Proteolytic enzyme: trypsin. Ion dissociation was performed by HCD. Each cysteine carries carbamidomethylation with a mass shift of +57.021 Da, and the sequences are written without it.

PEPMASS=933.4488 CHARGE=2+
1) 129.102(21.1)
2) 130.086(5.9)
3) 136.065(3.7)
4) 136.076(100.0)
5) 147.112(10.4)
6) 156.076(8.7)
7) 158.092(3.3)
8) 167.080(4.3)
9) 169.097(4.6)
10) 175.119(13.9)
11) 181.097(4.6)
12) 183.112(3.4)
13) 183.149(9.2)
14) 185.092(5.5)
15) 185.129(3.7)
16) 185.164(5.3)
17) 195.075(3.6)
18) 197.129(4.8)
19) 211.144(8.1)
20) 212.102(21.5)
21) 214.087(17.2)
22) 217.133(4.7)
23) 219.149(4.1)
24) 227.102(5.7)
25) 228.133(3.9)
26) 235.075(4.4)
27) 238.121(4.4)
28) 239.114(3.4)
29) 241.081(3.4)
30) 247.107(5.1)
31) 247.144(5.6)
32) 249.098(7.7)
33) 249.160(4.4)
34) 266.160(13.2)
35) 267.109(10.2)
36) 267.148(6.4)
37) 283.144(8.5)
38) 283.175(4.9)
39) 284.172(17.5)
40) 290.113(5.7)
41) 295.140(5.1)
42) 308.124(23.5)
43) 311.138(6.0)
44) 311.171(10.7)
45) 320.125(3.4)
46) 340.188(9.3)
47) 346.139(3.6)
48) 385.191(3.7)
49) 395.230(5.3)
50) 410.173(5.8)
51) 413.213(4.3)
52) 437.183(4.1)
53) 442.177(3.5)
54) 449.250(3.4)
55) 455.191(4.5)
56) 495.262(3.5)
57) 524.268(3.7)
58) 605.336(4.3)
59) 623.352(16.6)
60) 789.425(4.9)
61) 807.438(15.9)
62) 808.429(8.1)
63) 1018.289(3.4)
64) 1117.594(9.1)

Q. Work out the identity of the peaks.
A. 147.112 y1 +K, 284.172 y2 +H, 413.213 y3 +E, 623.352 y5 +PI, 807.438 y7 +PS, 1117.594 y10 +PNV, 308.124 b3 +SGY, 455.191 b4 +F, 129.102 y1-H2O, 130.086 y1-NH3, 266.160 y2-H2O, 267.148 y2-NH3, 605.336 y5-H2O, 789.425 y7-H2O, 290.113 b3-H2O, 437.183 b4-H2O, 167.080 internal PS-H2O, 183.149 internal PI-CO, 185.092 internal PS, 197.129 internal VP, 211.144 internal PI, 212.102 internal PN, 239.114 internal EH-CO, 249.098 internal EH-H2O, 267.109 internal EH, 283.144 internal YF-CO, 311.138 internal YF, 311.171 internal PNV, 340.188 internal PIE, 395.230 internal PSPI, 442.177 internal FFM[Oxidation], 524.268 internal PSPIE, 136.076 imm. Y

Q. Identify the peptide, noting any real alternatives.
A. SGYFFM[Oxidation]PNVPSPIEHK (confidence 0.99)